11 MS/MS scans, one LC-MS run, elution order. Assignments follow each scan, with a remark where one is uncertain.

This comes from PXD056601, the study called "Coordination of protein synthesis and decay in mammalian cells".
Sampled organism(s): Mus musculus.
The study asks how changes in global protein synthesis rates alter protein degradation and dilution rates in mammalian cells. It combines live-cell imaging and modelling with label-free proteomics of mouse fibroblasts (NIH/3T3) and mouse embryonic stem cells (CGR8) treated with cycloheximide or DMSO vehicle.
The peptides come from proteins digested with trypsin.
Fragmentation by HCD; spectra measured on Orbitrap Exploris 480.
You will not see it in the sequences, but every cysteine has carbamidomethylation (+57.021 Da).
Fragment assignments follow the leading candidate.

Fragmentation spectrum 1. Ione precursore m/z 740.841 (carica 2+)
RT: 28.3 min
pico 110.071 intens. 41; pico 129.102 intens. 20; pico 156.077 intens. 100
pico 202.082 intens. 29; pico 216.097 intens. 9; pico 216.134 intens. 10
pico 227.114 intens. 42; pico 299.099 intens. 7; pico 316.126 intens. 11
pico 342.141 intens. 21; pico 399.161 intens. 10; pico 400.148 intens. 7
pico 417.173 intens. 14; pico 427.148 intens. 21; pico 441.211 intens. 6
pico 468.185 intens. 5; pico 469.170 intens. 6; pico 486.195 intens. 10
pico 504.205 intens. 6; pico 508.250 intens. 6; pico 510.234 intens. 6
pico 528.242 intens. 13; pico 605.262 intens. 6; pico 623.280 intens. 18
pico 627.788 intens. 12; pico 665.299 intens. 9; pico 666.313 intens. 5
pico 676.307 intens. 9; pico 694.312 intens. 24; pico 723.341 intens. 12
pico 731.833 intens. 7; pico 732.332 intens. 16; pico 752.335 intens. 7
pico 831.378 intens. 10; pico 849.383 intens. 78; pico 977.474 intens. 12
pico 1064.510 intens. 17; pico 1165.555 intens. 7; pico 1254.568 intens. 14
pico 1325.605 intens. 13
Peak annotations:
156.077 y1 +H
227.114 y2 +A
342.141 y3 +D
441.211 y4 +V
528.242 y5 +S
665.299 y6 +H
752.335 y7 +S
849.383 y8 +P
977.474 y9 +K
1064.510 y10 +S
1165.555 y11 +T
202.082 b2 +SN
316.126 b3 +N
417.173 b4 +T
504.205 b5 +S
1254.568 b12
627.788 b12^2
1325.605 b13 +A
510.234 y5-18
831.378 y8-18
299.099 b3-17
399.161 b4-18
400.148 b4-17
486.195 b5-18
731.833 prec-18^2
732.332 prec-17^2
216.097 internal-NT
216.134 internal-SK
508.250 internal-PSHSV
623.280 internal-PSHSVD
110.071 imm H
Proposed sequence: SNNTSKPSHSVDAH (0.99)
Chemical formula: C59H93N21O24; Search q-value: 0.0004; Order not shown by the fragments: S1-N2

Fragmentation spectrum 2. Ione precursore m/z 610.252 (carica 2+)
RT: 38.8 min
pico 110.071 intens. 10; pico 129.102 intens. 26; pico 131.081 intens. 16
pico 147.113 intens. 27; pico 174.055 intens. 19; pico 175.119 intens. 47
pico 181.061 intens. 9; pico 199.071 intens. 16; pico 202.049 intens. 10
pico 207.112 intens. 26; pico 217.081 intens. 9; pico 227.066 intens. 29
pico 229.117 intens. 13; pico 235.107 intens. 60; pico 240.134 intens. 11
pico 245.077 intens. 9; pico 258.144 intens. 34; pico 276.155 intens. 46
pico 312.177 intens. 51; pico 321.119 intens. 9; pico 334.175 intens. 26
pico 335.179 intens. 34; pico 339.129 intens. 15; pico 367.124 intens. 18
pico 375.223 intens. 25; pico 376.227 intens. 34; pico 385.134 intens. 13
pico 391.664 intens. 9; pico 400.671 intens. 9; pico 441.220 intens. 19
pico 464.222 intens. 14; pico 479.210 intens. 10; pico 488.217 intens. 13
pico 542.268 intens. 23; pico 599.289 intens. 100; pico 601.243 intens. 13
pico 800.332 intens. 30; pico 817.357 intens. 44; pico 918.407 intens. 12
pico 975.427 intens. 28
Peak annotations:
175.119 y1 +R
312.177 y2 +H
441.220 y3 +E
542.268 y4 +T
599.289 y5 +G
817.357 y6 +W(diox)
918.407 y7 +T
975.427 y8 +G
488.217 y8^2
245.077 b2 +ED
800.332 y6-17
400.671 y6-17^2
479.210 y8-18^2
227.066 b2-18
385.134 b4-18
217.081 a2
601.243 prec-18^2
110.071 imm H
Proposed sequence: EDGTW(diox)GTEHR (0.90)
Chemical formula: C49H70N16O21; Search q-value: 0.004; Order not shown by the fragments: E1-D2

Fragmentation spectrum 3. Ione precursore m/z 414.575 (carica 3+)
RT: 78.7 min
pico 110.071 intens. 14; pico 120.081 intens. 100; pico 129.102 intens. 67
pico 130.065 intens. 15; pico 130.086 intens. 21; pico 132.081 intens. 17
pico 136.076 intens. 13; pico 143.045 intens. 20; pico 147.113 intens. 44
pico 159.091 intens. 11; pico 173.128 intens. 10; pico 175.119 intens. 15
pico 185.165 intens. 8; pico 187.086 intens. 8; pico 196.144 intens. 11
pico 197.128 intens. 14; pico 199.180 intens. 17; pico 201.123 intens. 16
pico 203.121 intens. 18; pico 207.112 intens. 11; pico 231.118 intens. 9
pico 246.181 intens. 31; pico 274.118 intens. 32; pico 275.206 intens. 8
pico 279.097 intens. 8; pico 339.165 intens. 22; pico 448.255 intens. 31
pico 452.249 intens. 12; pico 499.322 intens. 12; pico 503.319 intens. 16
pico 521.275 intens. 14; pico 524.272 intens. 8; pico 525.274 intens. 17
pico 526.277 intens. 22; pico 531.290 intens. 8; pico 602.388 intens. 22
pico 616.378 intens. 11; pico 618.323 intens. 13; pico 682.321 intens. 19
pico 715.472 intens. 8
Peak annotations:
147.113 y1 +K
275.206 y2 +K
503.319 y4 +DL
602.388 y5 +V
129.102 y1-18
130.086 y1-17
339.165 b3-18
452.249 b4-18
Proposed sequence: QIDLST(-h2o)VDLKK (0.30); else QID(-h2o)LSTVDLKK (0.25); else QIDLS(-h2o)TVDLKK (0.20)

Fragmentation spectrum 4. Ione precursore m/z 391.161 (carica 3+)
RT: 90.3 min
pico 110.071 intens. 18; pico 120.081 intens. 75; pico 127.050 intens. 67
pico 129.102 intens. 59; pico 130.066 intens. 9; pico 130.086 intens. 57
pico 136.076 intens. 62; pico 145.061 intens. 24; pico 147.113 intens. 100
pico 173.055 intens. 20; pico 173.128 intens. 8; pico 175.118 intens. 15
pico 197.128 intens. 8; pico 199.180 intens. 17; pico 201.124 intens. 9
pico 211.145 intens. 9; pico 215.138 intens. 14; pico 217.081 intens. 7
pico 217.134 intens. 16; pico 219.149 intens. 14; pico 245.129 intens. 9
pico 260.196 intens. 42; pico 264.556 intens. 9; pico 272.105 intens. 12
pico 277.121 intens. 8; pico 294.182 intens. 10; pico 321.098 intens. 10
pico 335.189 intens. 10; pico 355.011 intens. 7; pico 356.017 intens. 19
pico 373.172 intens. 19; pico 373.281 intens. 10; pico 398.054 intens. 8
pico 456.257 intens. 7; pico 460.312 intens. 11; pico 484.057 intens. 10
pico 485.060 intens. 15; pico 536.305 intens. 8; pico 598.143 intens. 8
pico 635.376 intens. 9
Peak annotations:
147.113 y1 +K
260.196 y2 +I
373.281 y3 +L
460.312 y4 +S
173.055 b2 +GD
355.011 b3 +E(fe)
484.057 b4 +E
129.102 y1-18
130.086 y1-17
145.061 a2
Proposed sequence: GDEELDSLIK + an iron(III) ion in place of three protons (+52.911 Da) (site open) (0.90)

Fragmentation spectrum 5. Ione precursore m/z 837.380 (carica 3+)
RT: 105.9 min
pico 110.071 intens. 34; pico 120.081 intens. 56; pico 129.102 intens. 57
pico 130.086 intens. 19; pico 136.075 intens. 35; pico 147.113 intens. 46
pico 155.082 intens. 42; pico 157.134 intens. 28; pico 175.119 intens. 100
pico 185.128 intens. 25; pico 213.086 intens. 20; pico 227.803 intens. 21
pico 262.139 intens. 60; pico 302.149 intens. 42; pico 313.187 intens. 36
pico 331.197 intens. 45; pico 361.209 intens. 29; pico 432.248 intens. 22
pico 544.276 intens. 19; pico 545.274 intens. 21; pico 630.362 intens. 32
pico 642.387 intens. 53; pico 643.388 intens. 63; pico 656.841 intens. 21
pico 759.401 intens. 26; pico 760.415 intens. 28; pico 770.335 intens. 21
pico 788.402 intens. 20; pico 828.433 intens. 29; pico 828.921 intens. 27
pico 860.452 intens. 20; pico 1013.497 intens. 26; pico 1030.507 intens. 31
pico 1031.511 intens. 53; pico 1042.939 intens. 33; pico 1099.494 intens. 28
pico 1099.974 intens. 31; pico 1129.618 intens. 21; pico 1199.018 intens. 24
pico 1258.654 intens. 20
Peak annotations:
175.119 y1 +R
630.362 y5
759.401 y6 +E
860.452 y7 +T
1031.511 y9 +GN
1042.939 y17^2
1099.494 y18^2 +L
1199.018 y20^2 +AQ
185.128 b2 +IA
313.187 b3 +Q
1013.497 y9-18
157.134 a2
Proposed sequence: IAQLEEELEEEQGNTELINDR plus a potassium ion in place of a proton (+37.956 Da), site not determined (0.40)

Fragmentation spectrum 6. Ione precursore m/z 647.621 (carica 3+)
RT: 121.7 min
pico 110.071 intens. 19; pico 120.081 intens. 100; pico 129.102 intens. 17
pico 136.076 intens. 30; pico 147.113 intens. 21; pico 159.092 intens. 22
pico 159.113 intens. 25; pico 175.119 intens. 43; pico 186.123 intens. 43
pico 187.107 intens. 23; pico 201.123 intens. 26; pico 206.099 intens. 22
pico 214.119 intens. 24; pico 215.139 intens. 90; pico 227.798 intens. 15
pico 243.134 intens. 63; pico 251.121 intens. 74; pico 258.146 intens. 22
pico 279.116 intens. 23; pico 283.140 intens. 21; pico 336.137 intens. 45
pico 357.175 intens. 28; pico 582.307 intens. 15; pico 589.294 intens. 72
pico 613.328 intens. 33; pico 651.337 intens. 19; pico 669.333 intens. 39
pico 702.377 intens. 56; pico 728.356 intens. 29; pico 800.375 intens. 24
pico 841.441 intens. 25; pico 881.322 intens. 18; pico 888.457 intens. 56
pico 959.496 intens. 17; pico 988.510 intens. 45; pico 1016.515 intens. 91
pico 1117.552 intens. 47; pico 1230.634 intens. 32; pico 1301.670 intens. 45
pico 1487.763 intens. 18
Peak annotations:
175.119 y1 +R
582.307 y4 +YFP
669.333 y5 +S
800.375 y6 +M
357.175 b3 +EVQ
881.322 b8
283.140 y4-17^2
201.123 a2
120.081 imm F
136.076 imm Y
Proposed sequence: EVQGNESDLFMSYFPR and a sodium ion in place of a proton (+21.982 Da), position not fixed by the fragments (0.40)

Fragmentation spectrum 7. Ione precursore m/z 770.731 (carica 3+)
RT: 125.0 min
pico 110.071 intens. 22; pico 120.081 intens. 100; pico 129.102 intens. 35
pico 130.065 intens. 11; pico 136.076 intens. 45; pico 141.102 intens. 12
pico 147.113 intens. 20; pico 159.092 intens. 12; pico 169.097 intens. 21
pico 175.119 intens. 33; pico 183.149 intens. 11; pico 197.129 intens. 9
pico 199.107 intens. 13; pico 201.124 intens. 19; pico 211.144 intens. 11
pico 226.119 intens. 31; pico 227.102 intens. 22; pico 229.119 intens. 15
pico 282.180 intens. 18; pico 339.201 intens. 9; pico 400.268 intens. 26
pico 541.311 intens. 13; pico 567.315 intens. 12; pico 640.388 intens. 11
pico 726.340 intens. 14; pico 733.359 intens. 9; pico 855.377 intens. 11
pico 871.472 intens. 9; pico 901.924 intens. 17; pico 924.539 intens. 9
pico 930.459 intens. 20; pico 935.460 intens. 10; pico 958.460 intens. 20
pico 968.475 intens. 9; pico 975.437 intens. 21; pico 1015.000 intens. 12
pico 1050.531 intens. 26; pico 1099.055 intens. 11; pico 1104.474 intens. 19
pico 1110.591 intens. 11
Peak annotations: no assignments
Proposed sequence: no confident match

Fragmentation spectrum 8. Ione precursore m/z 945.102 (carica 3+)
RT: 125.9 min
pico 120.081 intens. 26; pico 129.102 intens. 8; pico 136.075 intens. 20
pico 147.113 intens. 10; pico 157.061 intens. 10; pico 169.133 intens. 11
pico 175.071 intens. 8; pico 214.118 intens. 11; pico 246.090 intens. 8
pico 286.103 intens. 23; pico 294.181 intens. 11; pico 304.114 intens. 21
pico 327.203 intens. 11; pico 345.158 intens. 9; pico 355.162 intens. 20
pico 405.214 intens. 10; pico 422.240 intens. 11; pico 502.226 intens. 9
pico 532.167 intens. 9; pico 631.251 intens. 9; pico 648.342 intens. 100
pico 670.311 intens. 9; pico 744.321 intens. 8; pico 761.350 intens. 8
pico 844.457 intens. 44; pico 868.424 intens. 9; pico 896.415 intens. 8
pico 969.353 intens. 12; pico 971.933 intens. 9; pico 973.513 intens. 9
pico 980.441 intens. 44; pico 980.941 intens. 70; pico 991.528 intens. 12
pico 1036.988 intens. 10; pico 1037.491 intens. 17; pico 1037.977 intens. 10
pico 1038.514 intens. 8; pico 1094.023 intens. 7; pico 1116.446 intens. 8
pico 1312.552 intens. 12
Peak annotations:
147.113 y1 +K
294.181 y2 +F
422.240 y3 +Q
648.342 y5 +PE
844.457 y7 +PV
991.528 y8 +F
980.441 y17^2
1036.988 y18^2 +I
175.071 b2 +SS
304.114 b3 +E
761.350 b7
129.102 y1-18
405.214 y3-17
973.513 y8-18
971.933 y17-17^2
157.061 b2-18
286.103 b3-18
532.167 b5-17
744.321 b7-17
214.118 internal-NV
246.090 internal-MN
327.203 internal-NVL
345.158 internal-MNV
355.162 internal-PEQ
502.226 internal-PEQF
120.081 imm F
980.941 y17^2 iso1
1037.491 y18^2 iso1
Proposed sequence: SSEMNVLIPTEGGDFNEFPVPEQFK and a sodium ion in place of a proton (+21.982 Da), position not fixed by the fragments (0.40)

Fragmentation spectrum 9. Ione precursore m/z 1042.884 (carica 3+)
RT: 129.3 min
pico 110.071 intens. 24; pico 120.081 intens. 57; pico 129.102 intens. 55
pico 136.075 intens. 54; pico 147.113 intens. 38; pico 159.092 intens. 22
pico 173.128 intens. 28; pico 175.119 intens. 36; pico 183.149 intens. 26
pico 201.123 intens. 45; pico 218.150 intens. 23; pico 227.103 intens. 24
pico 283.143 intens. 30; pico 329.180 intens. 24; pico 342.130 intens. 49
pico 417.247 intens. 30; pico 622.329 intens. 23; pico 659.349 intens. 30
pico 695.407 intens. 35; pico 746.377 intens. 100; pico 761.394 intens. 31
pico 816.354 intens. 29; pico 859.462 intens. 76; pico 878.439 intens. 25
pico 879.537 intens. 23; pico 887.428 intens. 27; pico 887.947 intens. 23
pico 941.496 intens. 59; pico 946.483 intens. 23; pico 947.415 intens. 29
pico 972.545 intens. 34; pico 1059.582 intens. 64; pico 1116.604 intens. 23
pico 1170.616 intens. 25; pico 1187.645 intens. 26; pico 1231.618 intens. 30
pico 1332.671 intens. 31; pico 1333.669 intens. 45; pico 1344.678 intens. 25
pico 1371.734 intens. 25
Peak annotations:
147.113 y1 +K
218.150 y2 +A
417.247 y4 +AQ
659.349 y6 +NQ
746.377 y7 +S
859.462 y8 +I
972.545 y9 +L
1059.582 y10 +S
1187.645 y11 +Q
1371.734 y13 +AL
201.123 b2 +SL
816.354 b7
947.415 b8 +M
129.102 y1-18
329.180 y3-17
1170.616 y11-17
1333.669 y25-17^2
173.128 a2
Proposed sequence: SLIEDEEMPVKVEAALALQSLISNQAQAK with an M+1 precursor (0.90)
Chemical formula: C135H229N35O47S; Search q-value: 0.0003; Order not shown by the fragments: S1-L2, I3-E7, P9-L16, A17-L18, N24-Q25, A26-Q27

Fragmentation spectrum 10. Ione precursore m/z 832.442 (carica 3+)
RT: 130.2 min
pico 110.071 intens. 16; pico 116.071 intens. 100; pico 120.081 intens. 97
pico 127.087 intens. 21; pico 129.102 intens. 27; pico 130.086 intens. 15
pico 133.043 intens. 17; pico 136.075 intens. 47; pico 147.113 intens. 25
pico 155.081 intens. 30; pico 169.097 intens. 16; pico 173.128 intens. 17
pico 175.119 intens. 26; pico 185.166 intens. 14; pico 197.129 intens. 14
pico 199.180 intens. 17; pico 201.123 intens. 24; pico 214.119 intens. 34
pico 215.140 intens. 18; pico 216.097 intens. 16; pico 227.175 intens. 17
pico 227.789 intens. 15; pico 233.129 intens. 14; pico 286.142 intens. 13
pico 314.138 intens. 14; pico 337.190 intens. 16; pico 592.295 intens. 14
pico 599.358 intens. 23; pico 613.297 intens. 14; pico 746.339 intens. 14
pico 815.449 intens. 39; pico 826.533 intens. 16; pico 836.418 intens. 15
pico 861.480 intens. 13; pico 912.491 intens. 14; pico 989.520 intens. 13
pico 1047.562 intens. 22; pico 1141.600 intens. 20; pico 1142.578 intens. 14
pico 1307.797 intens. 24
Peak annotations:
147.113 y1 +K
861.480 y8
1047.562 y20^2
1141.600 y22^2 +TS
214.119 b2 +VN
129.102 y1-18
130.086 y1-17
133.043 imm C(cam)
Proposed sequence: VNTSSALANISLALEQGCAVTLLK with a sodium ion in place of a proton (+21.982 Da) (unlocalised) (0.30)

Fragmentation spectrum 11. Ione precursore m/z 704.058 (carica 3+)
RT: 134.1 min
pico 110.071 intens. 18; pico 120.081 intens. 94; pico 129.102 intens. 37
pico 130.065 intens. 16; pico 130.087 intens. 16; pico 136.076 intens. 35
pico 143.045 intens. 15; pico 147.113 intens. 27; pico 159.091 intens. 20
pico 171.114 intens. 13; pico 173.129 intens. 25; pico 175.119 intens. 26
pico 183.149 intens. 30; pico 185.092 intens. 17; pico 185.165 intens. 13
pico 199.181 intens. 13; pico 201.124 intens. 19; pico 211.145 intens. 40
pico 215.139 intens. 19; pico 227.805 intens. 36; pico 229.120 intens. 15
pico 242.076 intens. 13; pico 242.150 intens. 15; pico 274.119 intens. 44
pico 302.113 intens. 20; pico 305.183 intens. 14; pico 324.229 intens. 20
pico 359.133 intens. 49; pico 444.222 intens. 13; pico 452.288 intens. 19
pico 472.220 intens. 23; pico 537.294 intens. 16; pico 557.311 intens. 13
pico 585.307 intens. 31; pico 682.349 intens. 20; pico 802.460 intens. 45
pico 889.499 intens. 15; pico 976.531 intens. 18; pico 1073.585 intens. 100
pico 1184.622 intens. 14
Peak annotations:
147.113 y1 +K
305.183 y3 +SA
802.460 y8
889.499 y9 +S
976.531 y10 +S
1073.585 y11 +P
537.294 y11^2
302.113 b2 +DW
359.133 b3 +G
472.220 b4 +L
585.307 b5 +L
682.349 b6 +P
129.102 y1-18
130.087 y1-17
201.124 y2-17
1184.622 y12-17
274.119 a2
444.222 a4
557.311 a5
171.114 internal-GL
183.149 internal-LP-28
185.092 internal-PS
211.145 internal-LP
242.150 internal-LQ
324.229 internal-LLP
452.288 internal-PLLQ
159.091 imm W
Proposed sequence: DWGLLPLLQPSSPSSLLSAK with an M+1 precursor (0.99)
Chemical formula: C97H157N23O29; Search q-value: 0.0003; Order not shown by the fragments: D1-W2, L7-Q9, P13-L17, S18-A19